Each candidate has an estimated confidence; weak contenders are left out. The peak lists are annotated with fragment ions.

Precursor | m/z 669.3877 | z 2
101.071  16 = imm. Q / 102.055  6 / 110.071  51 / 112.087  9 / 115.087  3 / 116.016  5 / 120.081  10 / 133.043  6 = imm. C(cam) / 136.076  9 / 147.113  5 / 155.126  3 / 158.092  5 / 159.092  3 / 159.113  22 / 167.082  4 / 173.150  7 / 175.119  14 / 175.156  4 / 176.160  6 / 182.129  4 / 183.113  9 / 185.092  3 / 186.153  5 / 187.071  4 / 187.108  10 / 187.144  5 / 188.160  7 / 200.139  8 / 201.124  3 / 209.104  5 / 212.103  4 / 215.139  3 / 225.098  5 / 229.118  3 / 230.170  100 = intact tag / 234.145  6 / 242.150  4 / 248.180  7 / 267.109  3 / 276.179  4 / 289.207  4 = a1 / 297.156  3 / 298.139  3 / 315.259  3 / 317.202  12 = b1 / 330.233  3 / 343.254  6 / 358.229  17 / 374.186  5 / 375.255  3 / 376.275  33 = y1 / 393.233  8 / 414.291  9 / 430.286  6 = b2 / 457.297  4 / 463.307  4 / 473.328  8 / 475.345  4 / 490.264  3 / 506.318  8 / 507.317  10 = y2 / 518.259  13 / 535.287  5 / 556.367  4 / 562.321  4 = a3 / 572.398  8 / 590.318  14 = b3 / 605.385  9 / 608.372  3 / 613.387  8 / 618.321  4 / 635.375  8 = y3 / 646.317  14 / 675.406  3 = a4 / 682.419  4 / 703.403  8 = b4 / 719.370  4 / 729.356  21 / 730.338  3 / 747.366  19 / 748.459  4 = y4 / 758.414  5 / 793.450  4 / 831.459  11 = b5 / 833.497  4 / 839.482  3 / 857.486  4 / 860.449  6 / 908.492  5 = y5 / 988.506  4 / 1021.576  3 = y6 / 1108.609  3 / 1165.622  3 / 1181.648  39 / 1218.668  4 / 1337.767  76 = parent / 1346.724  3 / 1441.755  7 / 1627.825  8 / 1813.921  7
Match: (tmt)-SLC(cam)IQMK(tmt) [fairly confident]
Elemental formula: C52[13C]8H106N12[15N]2O15S2; Mass error: -0.3 ppm; Explained intensity: 36%; Backbone bonds with an ion: 6 of 6; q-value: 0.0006; Protein match: Unconventional myosin-XVIIIa (MYO18A, Q92614); Residues: 1020-1026; Species: Homo sapiens; Observed mass: 1336.761 Da; Order taken from the database: none

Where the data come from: The sample was sourced from Homo sapiens. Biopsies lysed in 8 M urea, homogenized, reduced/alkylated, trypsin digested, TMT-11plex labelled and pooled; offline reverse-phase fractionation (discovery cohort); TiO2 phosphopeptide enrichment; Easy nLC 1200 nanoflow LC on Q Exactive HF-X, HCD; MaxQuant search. The sample: material: esophageal biopsy; multiplexed: Barrett's esophagus, paired adjacent normal and non-Barrett's control biopsies. Digest: trypsin. The data come from Q Exactive HF-X. Note that fragments of known charge are reported as if singly charged.